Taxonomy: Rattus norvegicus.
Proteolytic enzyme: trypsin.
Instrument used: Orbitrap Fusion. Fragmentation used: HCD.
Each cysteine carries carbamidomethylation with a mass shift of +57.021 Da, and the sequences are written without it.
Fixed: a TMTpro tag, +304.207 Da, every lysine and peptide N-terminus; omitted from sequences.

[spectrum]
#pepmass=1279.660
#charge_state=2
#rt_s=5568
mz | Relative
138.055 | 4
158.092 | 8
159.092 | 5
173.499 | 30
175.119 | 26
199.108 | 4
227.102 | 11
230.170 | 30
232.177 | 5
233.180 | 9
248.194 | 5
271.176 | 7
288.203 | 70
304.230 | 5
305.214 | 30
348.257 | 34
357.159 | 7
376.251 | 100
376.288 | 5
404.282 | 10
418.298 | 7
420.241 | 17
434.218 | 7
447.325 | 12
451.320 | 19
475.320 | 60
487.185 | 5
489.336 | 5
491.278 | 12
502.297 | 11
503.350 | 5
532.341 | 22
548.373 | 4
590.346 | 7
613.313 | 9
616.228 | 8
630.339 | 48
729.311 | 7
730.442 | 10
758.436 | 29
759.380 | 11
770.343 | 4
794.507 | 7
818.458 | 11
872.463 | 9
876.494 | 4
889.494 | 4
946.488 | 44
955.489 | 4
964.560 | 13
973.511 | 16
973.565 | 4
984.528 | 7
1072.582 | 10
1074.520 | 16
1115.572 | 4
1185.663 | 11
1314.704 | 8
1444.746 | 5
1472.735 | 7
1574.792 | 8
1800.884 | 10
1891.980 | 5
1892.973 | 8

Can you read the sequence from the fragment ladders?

The precursor at m/z 1279.660 with charge 2+ has a neutral mass of 2557.305 Da.

Starting from water plus a proton (19.018), the y series reads from the C-terminus:
y1 175.119: +156.101 = R
y3 434.218: +259.099 = a gap, perhaps C(+57.02) + V, or M + Q
y5 630.339: +196.121 = a gap, perhaps P + V
y6 759.380: +129.041 = E
y7 872.463: +113.083 = L/I
y8 973.511: +101.048 = T
y9 1072.582: +99.071 = V
y10 1185.663: +113.081 = L/I
y11 1314.704: +129.041 = E
y13 1574.792: +260.088 = a gap, perhaps E + M
y15 1800.884: +226.092 = a gap, perhaps E + P
Step from the final y ion to the whole peptide (MH+): 757.43 = a gap of unknown composition

From a start of one proton (1.007), the b ions read from the N-terminal end:
b1 376.251: +375.244 = A with the terminal +304.21
b2 475.320: +99.069 = V
b3 532.341: +57.021 = G
b5 758.436: +226.095 = a gap, perhaps E + P
b7 984.528: +226.092 = a gap, perhaps E + P
b8 1115.572: +131.044 = M

Joining the ladders at b 1115.572 and y 1314.704: 129.04 = E

These singly charged ions give only part of the sequence: AVG<gap 226.095><gap 226.092>MEELVTLE<gap 196.121><gap 259.099>R. Leu and Ile weigh the same, so both are written L.

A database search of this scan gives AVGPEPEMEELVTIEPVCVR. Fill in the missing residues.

226.095: PE, 226.095 by calculation
226.092: PE, 226.095 by calculation
196.121: PV, 196.121 by calculation
259.099: C(cam)V, 259.099 by calculation
The whole peptide comes to 2557.309 Da, against 2557.305 measured.

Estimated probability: 0.99
Assigned peaks: y1-NH3 (158.092), y1 (175.119), int PE-CO (199.108), int PE (227.102), intact tag (305.214), a1 (348.257), int PVC (357.159), b1 (376.251), y3 (434.218), a2 (447.325), b2 (475.320), int EPEM (487.185), b3 (532.341), y5-NH3 (613.313), int PEMEE (616.228), y5 (630.339), int PEMEEL (729.311), a5 (730.442), b5 (758.436), y6 (759.380), y7 (872.463), y8 (973.511), b7 (984.528), y9 (1072.582), b8 (1115.572), y10 (1185.663), y11 (1314.704), y13 (1574.792), y15 (1800.884)